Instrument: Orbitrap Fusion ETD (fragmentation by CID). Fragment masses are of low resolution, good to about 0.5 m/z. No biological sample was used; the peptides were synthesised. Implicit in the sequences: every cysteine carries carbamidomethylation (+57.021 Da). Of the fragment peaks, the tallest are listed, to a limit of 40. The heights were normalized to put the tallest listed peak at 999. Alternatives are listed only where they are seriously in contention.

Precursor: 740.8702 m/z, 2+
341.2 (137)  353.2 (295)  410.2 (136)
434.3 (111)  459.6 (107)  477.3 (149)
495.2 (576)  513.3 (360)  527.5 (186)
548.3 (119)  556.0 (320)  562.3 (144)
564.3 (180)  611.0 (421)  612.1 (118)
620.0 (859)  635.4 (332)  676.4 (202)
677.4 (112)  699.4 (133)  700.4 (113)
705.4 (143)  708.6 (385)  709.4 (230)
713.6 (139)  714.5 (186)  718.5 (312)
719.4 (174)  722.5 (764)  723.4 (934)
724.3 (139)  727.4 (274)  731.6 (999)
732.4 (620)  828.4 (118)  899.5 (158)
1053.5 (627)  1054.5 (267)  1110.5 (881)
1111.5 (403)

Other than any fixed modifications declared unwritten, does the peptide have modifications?
No.

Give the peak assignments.
434.3  y4
548.3  y5
635.4  y6
899.5  y8
1053.5  y10
527.5  y10++
1110.5  y11
556.0  y11++
620.0  y12++
676.4  y13++
353.2  b3-H2O
410.2  b4-H2O
564.3  b6-H2O
727.4  b7-H2O
828.4  b8-H2O
731.6  parent-H2O++
1054.5  y10 M+1
1111.5  y11 M+1

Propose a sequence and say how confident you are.
ELQGPGYTSNSSLK
Probability correct: 99%
Competing matches: none close